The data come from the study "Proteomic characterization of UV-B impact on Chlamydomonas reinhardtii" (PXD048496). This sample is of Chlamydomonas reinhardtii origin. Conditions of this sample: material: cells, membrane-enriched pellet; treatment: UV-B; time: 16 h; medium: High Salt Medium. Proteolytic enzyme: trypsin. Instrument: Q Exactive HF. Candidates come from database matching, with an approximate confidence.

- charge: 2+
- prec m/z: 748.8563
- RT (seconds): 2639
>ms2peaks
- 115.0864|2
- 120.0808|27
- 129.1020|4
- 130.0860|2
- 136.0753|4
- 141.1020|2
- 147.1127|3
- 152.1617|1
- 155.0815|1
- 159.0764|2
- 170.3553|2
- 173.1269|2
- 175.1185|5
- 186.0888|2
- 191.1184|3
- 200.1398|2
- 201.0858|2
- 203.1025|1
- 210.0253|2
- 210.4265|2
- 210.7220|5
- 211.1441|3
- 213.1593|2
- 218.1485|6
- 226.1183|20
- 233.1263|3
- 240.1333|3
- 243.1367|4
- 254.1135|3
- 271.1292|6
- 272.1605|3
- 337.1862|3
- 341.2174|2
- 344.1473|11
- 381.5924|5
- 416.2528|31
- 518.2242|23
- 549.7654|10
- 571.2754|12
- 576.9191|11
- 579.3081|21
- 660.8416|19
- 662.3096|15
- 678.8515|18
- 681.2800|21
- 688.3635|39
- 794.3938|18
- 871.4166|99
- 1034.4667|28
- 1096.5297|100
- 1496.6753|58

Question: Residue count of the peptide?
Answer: It contains 13 residues.

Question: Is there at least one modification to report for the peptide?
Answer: Yes, specifically cyclisation to pyroglutamate on the N-terminus.

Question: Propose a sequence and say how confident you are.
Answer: (pyro)-QAAFPQYEYPTAK (0.99)

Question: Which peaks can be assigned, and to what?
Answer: 147.1127: y1, 218.1485: y2, 416.2528: y4, 579.3081: y5, 871.4166: y7, 1096.5297: y9, 254.1135: b3, 129.1020: y1-H2O, 130.0860: y1-NH3, 200.1398: y2-H2O, 155.0815: a2, 226.1183: a3, 518.2242: internal PQYE, 120.0808: imm. F, 136.0753: imm. Y

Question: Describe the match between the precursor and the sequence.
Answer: The deviation from the calculated m/z of 748.8564 is -0.2 ppm.